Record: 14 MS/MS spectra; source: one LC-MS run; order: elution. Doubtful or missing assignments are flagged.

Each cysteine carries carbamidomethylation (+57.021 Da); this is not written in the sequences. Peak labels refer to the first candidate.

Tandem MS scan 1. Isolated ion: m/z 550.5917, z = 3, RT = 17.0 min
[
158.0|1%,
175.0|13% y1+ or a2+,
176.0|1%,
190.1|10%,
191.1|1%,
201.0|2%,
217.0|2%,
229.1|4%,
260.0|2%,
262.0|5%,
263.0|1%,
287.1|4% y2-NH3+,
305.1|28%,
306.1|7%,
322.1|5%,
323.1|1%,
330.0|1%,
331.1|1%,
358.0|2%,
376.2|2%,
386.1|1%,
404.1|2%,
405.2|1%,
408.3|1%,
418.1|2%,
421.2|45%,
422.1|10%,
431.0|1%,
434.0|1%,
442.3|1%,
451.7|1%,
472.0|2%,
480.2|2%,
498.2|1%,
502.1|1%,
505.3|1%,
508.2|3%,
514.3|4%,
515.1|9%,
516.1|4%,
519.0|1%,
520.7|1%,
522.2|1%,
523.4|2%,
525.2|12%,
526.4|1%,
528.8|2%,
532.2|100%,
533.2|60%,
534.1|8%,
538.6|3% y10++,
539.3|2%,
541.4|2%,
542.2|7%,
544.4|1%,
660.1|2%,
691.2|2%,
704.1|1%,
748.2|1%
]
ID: MAKAGDIQSGGSDQER 90%
Molecular formula: C64H108N22O27S
Share of listed intensity explained: 5%
Cleavages seen: 1 of 15
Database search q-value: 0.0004

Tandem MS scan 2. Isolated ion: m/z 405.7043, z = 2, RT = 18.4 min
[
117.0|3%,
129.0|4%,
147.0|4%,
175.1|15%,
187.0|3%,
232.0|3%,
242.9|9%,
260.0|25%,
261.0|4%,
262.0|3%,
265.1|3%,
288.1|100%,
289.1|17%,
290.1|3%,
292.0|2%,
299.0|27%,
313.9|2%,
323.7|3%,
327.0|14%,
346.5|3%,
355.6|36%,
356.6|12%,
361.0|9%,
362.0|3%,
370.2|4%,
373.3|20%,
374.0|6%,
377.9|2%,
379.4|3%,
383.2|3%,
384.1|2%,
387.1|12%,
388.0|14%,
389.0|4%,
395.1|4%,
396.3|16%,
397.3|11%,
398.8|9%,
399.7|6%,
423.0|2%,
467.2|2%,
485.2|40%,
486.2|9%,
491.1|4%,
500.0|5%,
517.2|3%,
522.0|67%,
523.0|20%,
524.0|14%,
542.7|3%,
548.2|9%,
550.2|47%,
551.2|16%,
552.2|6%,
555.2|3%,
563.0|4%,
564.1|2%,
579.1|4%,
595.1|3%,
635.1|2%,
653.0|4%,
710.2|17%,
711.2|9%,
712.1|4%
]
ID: unknown

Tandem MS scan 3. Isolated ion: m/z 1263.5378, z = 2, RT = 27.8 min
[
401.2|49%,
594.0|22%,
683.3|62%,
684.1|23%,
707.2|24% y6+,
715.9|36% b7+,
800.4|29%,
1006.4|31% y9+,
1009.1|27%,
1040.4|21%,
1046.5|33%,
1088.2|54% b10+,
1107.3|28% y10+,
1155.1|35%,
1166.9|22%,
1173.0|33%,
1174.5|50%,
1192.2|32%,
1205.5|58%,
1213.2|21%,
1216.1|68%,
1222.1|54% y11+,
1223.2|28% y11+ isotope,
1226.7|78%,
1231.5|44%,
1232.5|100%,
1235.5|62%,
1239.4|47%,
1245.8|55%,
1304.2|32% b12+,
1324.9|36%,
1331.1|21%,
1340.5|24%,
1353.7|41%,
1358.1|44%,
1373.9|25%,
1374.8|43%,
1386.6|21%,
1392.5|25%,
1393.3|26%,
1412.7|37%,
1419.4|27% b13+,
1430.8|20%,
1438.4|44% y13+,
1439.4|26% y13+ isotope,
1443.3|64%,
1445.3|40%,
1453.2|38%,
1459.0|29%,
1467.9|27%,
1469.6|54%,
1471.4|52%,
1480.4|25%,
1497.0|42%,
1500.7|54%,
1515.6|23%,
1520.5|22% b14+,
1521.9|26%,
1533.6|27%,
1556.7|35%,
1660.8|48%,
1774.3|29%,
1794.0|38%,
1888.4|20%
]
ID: SGENEAQKEDSEDTGELSESQEK 90%
Molecular formula: C98H156N28O50
Share of listed intensity explained: 17%
Cleavages seen: 6 of 22
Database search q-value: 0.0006

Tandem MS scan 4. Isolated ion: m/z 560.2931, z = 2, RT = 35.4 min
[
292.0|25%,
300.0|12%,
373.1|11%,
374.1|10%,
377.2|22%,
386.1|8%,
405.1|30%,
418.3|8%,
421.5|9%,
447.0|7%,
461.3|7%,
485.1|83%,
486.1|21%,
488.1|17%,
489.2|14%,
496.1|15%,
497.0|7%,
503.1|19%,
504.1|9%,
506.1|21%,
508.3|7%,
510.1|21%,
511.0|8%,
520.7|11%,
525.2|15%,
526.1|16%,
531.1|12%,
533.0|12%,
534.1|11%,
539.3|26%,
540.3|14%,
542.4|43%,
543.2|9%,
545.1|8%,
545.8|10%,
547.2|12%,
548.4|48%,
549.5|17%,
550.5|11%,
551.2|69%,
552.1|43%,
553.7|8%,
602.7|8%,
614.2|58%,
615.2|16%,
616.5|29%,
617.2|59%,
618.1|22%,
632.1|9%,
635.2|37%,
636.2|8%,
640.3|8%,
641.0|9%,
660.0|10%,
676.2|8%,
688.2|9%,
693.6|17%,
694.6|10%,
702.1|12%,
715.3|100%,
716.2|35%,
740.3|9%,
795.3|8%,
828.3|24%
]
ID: no reliable match

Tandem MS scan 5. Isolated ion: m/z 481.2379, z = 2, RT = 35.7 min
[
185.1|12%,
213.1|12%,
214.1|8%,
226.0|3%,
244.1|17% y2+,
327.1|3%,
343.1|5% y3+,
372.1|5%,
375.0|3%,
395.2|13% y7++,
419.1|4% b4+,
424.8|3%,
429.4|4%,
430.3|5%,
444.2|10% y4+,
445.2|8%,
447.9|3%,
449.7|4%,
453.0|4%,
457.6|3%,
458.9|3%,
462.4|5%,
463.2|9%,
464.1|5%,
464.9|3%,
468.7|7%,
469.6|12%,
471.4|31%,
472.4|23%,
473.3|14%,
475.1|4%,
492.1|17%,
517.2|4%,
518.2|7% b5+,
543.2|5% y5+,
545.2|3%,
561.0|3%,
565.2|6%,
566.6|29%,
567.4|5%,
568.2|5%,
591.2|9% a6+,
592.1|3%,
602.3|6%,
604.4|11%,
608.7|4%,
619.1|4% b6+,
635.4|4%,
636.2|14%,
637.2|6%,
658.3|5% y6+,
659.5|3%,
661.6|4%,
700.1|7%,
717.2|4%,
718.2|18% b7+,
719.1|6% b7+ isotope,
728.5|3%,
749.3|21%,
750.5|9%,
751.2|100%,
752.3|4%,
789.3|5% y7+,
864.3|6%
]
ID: GDMDVTVPK 90%; GDMDISVPK 5%
Molecular formula: C40H68N10O15S
Share of listed intensity explained: 18%
Cleavages seen: 6 of 8
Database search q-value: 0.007

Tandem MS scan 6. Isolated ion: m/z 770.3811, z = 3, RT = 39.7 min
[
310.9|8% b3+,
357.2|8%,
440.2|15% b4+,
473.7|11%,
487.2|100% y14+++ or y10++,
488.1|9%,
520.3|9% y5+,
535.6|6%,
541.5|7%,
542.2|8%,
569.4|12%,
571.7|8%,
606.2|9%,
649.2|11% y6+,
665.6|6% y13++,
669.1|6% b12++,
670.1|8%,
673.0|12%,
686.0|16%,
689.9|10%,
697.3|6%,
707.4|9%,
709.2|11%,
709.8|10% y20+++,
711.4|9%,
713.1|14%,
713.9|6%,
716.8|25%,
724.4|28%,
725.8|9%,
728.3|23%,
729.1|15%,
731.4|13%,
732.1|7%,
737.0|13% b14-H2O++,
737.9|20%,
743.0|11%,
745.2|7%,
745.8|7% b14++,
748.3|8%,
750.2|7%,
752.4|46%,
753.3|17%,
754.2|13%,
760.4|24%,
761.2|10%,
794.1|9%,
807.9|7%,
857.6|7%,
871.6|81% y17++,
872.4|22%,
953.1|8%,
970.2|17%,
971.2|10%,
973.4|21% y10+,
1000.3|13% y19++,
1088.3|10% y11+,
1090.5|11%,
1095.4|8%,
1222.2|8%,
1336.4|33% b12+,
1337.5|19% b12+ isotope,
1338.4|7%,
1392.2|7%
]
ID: [Gln->pyro-Glu]-QAQEQPGEKLEDPGGLEGSTKK 90%
Molecular formula: C97H157N27O38
Share of listed intensity explained: 38%
Cleavages seen: 10 of 21
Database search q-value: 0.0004

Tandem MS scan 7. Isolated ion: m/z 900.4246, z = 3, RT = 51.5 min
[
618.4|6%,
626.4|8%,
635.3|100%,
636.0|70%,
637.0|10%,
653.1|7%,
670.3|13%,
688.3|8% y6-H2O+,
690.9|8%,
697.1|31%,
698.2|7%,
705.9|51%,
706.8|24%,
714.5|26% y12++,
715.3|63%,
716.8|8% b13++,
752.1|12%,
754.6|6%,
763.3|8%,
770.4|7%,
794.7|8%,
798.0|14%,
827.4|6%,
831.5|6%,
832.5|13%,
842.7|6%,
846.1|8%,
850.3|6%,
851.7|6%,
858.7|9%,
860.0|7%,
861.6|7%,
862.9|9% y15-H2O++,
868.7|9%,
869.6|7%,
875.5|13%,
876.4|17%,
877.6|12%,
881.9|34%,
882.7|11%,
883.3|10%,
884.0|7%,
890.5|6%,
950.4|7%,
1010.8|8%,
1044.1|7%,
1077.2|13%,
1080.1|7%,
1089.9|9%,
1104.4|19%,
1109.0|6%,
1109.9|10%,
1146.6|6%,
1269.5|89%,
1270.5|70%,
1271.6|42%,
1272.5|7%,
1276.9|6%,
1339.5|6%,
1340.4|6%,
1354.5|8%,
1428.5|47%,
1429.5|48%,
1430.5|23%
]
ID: SADEDVIKVSNNCDSIFVNGKEMK 90%
Molecular formula: C112H183N31O42S2
Share of listed intensity explained: 5%
Cleavages seen: 2 of 23
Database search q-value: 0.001

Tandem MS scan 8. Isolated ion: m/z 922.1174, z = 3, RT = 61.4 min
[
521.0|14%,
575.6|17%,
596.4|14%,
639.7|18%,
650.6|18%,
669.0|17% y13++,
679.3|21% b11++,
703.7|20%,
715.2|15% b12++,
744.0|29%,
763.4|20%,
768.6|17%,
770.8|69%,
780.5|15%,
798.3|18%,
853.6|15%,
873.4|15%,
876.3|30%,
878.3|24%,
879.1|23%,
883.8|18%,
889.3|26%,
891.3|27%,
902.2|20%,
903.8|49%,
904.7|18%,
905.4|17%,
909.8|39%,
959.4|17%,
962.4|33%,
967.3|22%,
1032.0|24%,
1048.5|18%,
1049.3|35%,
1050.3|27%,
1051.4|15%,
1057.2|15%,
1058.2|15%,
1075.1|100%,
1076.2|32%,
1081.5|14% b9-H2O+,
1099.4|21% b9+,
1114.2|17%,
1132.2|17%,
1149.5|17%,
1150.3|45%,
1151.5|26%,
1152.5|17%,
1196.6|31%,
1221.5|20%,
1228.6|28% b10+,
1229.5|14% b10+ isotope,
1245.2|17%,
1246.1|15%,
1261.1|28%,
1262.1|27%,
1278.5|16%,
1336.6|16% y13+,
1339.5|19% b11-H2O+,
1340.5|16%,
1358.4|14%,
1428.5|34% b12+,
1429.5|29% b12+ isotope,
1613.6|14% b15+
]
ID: ELEEISERLEEAGGATSAQVEM[Oxidation]NKK 99%
Molecular formula: C113H190N32O46S
Share of listed intensity explained: 16%
Cleavages seen: 5 of 24
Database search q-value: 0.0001

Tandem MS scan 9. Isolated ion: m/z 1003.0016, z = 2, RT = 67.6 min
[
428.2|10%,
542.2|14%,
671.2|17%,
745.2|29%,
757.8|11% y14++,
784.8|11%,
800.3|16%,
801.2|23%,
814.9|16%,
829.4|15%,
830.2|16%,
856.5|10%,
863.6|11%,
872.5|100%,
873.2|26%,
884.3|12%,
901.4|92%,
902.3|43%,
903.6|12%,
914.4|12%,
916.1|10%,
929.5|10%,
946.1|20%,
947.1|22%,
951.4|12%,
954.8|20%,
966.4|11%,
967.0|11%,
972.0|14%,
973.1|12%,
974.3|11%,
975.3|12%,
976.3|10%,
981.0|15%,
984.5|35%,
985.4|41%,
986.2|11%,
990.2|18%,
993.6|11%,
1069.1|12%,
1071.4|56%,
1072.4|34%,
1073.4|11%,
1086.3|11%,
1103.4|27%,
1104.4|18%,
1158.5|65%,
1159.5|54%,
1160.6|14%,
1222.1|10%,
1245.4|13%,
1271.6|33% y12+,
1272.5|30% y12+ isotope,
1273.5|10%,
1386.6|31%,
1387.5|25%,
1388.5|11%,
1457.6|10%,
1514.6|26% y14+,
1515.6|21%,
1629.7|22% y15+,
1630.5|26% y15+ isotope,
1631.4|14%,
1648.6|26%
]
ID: YVLDDQYTSSSGAKFPVK 70%

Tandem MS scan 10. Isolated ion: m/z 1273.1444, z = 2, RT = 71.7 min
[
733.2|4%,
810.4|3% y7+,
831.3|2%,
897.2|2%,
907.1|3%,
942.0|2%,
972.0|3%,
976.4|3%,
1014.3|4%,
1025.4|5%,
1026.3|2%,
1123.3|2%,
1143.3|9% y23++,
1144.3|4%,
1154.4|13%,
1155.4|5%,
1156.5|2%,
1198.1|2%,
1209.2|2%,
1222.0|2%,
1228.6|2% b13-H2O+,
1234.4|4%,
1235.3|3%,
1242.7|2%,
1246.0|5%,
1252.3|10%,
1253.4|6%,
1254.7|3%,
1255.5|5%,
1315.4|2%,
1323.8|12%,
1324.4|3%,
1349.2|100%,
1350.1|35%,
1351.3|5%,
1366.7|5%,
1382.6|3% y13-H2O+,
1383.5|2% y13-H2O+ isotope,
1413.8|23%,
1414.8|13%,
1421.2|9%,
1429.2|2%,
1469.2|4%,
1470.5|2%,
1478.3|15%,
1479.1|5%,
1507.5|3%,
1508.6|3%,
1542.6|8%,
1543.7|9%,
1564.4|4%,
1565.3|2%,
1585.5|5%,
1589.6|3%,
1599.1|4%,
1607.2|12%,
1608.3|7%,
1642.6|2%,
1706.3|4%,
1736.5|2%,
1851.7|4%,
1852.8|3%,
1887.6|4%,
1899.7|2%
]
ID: IFVAAGVTDTGLTSSSEVYSIADNK 60%

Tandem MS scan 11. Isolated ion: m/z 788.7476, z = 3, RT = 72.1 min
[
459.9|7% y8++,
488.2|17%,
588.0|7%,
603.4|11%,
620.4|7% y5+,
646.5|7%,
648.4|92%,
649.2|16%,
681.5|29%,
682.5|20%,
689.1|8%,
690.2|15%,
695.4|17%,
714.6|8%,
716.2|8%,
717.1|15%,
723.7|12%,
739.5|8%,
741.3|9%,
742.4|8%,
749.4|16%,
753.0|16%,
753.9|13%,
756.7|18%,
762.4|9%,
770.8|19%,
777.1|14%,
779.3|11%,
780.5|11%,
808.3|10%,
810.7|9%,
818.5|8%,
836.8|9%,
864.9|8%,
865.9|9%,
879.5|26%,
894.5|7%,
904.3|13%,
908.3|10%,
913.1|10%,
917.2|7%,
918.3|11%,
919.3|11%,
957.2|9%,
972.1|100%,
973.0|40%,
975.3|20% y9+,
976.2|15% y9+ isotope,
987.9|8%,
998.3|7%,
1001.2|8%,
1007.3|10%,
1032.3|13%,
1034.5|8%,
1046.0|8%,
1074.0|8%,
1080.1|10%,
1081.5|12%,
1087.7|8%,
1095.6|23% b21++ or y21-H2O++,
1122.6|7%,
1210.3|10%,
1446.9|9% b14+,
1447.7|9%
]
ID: RDIVFLVDGSSSLGPSNFNAIR 90%
Molecular formula: C104H166N30O33
Share of listed intensity explained: 9%
Cleavages seen: 3 of 21
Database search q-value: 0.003

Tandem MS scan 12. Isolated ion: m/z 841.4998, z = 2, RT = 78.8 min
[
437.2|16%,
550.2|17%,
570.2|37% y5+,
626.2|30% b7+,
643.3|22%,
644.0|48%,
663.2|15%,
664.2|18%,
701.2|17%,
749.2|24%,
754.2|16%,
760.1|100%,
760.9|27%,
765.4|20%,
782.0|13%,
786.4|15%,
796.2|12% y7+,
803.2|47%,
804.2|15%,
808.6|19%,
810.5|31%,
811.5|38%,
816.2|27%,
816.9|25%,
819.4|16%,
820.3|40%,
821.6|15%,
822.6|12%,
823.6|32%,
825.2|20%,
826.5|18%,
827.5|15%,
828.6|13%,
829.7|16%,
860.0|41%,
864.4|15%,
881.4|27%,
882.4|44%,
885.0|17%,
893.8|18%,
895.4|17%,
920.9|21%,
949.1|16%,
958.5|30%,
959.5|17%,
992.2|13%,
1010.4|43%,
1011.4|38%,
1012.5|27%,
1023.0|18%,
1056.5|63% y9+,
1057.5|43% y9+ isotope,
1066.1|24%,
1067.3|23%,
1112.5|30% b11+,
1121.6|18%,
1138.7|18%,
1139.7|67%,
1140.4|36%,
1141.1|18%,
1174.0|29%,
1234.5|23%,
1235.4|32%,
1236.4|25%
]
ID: IAEVGGVPYLLPLVNK 40%

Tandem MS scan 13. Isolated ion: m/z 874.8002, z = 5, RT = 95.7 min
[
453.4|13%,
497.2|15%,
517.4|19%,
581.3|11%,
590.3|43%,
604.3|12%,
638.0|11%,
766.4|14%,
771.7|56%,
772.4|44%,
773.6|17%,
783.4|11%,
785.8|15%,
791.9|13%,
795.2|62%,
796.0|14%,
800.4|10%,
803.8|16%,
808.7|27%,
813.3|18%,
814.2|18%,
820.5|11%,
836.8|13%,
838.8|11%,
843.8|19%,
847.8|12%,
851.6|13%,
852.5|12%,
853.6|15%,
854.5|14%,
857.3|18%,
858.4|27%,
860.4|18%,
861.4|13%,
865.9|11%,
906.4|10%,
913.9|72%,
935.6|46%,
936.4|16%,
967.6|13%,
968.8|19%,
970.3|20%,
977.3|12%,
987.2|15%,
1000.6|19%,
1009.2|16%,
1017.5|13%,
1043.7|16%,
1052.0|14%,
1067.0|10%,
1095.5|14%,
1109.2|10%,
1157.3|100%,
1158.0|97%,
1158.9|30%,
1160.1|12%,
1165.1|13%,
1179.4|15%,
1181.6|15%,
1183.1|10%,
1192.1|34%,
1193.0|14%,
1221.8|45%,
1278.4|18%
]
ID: not identified

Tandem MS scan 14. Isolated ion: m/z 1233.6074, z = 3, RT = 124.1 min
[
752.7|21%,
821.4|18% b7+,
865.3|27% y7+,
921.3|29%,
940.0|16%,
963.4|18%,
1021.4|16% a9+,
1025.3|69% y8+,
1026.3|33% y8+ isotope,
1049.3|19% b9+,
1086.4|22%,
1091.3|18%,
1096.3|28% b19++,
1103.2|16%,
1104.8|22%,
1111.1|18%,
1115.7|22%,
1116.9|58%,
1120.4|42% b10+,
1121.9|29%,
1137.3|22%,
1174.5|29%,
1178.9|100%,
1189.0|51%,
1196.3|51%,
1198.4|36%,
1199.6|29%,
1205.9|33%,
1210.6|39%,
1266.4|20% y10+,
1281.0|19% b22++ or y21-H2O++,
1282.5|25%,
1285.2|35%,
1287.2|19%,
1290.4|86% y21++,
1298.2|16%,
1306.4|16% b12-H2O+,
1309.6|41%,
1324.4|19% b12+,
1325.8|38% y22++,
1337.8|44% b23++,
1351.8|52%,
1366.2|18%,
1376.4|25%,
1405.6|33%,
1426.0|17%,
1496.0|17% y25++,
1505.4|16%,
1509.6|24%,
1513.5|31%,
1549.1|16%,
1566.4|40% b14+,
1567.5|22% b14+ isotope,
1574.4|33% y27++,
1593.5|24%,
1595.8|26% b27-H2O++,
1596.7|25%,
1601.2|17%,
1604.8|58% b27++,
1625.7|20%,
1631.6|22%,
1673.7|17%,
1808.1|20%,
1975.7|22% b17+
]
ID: QYFIGVLDIAGFEIFDFNTLEQLCINFTNEK 90%
Molecular formula: C172H252N38O51S
Share of listed intensity explained: 37%
Cleavages seen: 13 of 30
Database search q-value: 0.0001

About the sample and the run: The protease here was trypsin. Frag. method: CID. Fragment m/z values are accurate only to about 0.5.